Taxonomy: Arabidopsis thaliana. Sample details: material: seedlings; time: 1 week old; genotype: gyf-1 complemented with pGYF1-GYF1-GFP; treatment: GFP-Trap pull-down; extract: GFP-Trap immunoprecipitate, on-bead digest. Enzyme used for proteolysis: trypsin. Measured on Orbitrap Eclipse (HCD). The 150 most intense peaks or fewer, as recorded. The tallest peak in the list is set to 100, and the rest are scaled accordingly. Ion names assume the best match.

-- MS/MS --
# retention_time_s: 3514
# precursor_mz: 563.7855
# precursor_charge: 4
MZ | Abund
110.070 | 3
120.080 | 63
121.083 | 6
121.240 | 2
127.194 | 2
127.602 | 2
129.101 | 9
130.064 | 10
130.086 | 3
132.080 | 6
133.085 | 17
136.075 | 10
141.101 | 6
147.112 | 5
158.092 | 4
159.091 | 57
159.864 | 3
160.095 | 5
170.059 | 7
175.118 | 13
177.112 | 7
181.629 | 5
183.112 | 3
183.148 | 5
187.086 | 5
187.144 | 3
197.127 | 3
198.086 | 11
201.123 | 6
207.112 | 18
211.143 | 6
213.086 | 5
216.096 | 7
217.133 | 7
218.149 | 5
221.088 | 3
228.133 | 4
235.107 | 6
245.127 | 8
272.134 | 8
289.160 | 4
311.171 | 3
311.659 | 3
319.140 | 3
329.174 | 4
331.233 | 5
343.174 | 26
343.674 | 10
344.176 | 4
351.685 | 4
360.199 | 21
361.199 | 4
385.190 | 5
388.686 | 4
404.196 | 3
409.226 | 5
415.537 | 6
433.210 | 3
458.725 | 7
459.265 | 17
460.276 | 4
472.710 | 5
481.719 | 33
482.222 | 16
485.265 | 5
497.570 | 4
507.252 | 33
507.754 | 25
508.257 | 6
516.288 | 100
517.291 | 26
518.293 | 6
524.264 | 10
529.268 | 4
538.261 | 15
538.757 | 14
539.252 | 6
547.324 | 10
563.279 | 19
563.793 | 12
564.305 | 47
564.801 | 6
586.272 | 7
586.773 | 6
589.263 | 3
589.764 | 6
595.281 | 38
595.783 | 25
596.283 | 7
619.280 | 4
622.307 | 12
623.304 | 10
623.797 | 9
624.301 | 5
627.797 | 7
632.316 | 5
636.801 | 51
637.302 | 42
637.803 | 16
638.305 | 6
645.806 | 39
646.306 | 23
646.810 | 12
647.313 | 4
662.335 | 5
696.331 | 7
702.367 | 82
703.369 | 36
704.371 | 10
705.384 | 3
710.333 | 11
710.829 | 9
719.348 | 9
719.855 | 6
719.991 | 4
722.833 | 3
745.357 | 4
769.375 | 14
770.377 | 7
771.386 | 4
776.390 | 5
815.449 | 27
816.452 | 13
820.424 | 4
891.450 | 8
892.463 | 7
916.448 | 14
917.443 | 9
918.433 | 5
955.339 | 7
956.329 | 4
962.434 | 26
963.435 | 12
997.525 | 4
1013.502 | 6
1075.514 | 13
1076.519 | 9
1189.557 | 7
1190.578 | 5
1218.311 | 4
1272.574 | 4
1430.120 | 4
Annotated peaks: {"175.118": "y1 +R", "289.160": "y2 +N", "360.199": "y3 +A", "459.265": "y4 +V", "516.288": "y5 +G", "702.367": "y6 +W", "351.685": "y6^2", "815.449": "y7 +L", "388.686": "b7^2", "962.434": "b9 +AD", "481.719": "b9^2", "1075.514": "b10 +I", "538.261": "b10^2", "1189.557": "b11 +N", "595.281": "b11^2", "645.806": "b12^2 +T", "719.348": "b13^2 +F", "158.092": "y1-17", "272.134": "y2-17", "343.174": "y3-17", "197.127": "b2-18", "472.710": "b9-18^2", "586.272": "b11-18^2", "636.801": "b12-18^2", "710.333": "b13-18^2", "187.144": "a2", "198.086": "internal NT-18", "216.096": "internal NT", "228.133": "internal IN", "110.070": "imm. H", "120.080": "imm. F", "159.091": "imm. W", "121.083": "imm. F+i", "160.095": "imm. W+i", "344.176": "y3-17+i", "361.199": "y3+i", "482.222": "b9^2+i", "517.291": "y5+i", "518.293": "y5+2i", "586.773": "b11-18^2+i", "595.783": "b11^2+i", "596.283": "b11^2+2i", "637.302": "b12-18^2+i", "637.803": "b12-18^2+2i", "638.305": "b12-18^2+3i", "646.306": "b12^2+i", "646.810": "b12^2+2i", "647.313": "b12^2+3i", "703.369": "y6+i", "704.371": "y6+2i", "710.829": "b13-18^2+i", "719.855": "b13^2+i", "816.452": "y7+i", "963.435": "b9+i", "1076.519": "b10+i"}
Assignment: LTGHHETADINTFLWGVANR
Confidence: near certain
Calculated monoisotopic mass: 2251.1134 Da; Matched intensity: 62%; Backbone bonds with an ion: 12 of 19; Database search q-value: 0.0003; Order taken from the database: L1-T7, A8-D9